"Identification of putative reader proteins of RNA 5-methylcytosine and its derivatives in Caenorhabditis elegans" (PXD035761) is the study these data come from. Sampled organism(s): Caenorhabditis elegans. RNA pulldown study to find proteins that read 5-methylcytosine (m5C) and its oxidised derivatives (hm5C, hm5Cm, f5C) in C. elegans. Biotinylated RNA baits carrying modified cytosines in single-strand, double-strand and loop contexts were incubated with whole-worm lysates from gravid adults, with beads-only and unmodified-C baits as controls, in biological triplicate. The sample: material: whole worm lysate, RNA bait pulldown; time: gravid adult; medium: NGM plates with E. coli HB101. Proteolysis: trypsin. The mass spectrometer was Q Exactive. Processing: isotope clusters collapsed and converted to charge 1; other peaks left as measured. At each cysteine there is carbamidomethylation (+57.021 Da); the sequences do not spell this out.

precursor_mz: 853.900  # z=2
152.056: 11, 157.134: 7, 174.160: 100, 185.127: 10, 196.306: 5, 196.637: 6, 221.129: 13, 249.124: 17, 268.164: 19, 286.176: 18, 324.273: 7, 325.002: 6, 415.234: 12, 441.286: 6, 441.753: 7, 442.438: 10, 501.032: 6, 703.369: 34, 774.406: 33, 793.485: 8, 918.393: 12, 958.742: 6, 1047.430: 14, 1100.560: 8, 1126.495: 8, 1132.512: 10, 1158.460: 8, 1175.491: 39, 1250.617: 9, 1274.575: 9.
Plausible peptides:
1) ALTFVQESDYSSMTK, probability 0.90
PTMs: none; Calculated mass: 1705.7869 Da; Share of listed intensity explained: 32%; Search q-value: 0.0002; From protein: Helicase ATP-binding domain-containing protein (drh-3, Q93413); Position in protein: 1032-1046; Taxon: Caenorhabditis elegans; Precursor neutral mass: 1705.785 Da; Order taken from the database: A1-L2, S8-K15
Explained peaks:
| m/z | ion |
|---|---|
| 1175.491 | y10 |
| 268.164 | b3-H2O |
| 286.176 | b3 |
| 1047.430 | y9 |
| 415.234 | b4-H2O |
| 918.393 | y8 |
| 185.127 | b2 |
| 1274.575 | y11 |
| 1158.460 | y10-NH3 |
| 157.134 | a2 |